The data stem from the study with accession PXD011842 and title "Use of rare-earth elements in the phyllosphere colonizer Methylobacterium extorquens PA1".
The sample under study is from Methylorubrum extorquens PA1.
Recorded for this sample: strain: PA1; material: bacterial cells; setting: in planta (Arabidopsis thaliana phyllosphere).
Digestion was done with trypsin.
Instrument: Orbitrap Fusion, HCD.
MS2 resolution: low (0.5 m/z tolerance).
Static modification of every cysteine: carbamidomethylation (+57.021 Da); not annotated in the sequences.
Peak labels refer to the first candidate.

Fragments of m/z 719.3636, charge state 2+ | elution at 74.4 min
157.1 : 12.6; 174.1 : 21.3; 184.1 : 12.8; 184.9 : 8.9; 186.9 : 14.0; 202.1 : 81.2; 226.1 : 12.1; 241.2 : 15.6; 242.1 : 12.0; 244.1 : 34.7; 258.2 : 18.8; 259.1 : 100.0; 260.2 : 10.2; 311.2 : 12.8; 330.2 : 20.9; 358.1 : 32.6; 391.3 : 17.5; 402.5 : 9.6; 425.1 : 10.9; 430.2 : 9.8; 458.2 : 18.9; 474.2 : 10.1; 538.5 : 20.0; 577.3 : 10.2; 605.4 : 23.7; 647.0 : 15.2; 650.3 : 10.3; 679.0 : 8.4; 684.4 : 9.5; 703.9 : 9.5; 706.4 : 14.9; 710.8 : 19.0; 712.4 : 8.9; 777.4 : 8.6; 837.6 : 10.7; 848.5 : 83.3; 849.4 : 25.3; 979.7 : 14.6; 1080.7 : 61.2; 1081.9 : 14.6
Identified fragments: 244.1 y2 | 391.3 y3 | 538.5 y4 | 848.5 y7 | 979.7 y8 | 1080.7 y9 | 202.1 b2 | 259.1 b3 | 358.1 b4 | 226.1 y2-H2O | 184.1 b2-H2O | 241.2 b3-H2O | 174.1 a2 | 330.2 a4 | 849.4 y7 iso1 | 1081.9 y9 iso1
Proposed peptide: NSGVTMPNVFFPK
Probability: 0.99
Theoretical neutral mass: 1436.7122 Da | Precursor mass error: +0.3 ppm | Share of listed intensity explained: 66% | Bonds covered: 8 of 12 | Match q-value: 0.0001 | Observed mass: 1436.713 Da